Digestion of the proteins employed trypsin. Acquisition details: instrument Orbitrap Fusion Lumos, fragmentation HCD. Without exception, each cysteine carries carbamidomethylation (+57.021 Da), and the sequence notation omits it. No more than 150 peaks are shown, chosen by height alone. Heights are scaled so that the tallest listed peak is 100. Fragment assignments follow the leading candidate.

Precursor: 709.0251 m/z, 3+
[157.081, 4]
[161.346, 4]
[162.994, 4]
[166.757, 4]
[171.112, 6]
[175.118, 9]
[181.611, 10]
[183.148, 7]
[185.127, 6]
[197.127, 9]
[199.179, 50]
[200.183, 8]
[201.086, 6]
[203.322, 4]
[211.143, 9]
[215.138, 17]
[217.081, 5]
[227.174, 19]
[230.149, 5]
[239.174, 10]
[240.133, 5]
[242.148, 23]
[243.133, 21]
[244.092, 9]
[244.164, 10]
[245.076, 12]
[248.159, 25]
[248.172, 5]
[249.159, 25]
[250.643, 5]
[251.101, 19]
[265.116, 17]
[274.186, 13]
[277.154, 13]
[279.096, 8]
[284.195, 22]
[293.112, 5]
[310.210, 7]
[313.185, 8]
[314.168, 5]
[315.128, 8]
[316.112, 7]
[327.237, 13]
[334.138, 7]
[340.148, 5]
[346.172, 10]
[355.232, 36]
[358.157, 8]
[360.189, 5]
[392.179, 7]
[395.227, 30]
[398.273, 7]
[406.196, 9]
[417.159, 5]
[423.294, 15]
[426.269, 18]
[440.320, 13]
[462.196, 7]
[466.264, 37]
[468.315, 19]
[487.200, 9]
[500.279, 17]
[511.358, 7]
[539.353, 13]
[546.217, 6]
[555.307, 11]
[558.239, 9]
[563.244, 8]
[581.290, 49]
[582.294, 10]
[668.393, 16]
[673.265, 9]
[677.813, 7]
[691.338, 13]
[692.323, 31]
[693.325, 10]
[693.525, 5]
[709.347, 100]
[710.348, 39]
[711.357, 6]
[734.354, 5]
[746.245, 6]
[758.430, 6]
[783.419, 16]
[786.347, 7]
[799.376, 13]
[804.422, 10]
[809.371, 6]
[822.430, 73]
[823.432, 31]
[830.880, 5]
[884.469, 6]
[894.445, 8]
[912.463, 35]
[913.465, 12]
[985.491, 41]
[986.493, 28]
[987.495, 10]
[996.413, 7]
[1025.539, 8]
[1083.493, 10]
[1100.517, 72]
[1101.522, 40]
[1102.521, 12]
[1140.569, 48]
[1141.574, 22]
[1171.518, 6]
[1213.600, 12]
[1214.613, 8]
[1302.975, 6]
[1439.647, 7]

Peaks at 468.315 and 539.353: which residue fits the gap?
The observed gap, 71.038, agrees with the residue mass of alanine (A), 71.037.

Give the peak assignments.
171.112 is b2+; 185.127 is internal-LA; 201.086 is internal-AE; 215.138 is internal-EI-CO; 217.081 is internal-ED-CO; 230.149 is y2-H2O+; 242.148 is internal-LQ; 243.133 is internal-EI; 244.092 is internal-QD; 245.076 is internal-ED; 248.159 is y2+; 249.159 is internal-YL-CO; 251.101 is internal-DY-CO; 277.154 is internal-YL; 279.096 is internal-DY; 284.195 is b3+; 314.168 is internal-LAE; 315.128 is internal-QDA; 316.112 is internal-AED; 327.237 is a4+; 334.138 is internal-DAF; 340.148 is internal-DEI-H2O; 346.172 is y6-H2O++; 355.232 is b4+; 358.157 is internal-DEI; 392.179 is internal-IDY; 395.227 is y3+; 440.320 is a5+; 462.196 is internal-QDAF; 466.264 is y4+; 468.315 is b5+; 487.200 is internal-EDEI; 511.358 is a6+; 539.353 is b6+; 581.290 is y5+; 582.294 is y5+ isotope; 668.393 is b7+; 691.338 is y6-H2O+; 692.323 is y6-NH3+; 693.325 is y6-NH3+ isotope; 783.419 is b8+; 804.422 is y7-H2O+; 822.430 is y7+; 823.432 is y7+ isotope; 884.469 is a9+; 894.445 is b9-H2O+; 912.463 is b9+; 913.465 is b9+ isotope; 985.491 is y8+; 986.493 is y8+ isotope; 987.495 is y8+ 2nd isotope; 1025.539 is b10+; 1083.493 is y9-NH3+; 1100.517 is y9+; 1101.522 is y9+ isotope; 1102.521 is y9+ 2nd isotope; 1140.569 is b11+; 1141.574 is b11+ isotope; 1213.600 is y10+; 1214.613 is y10+ isotope; 1439.647 is y12-H2O+

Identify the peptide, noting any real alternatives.
1. LGLALAEDEIDYLQDAFTK 0.99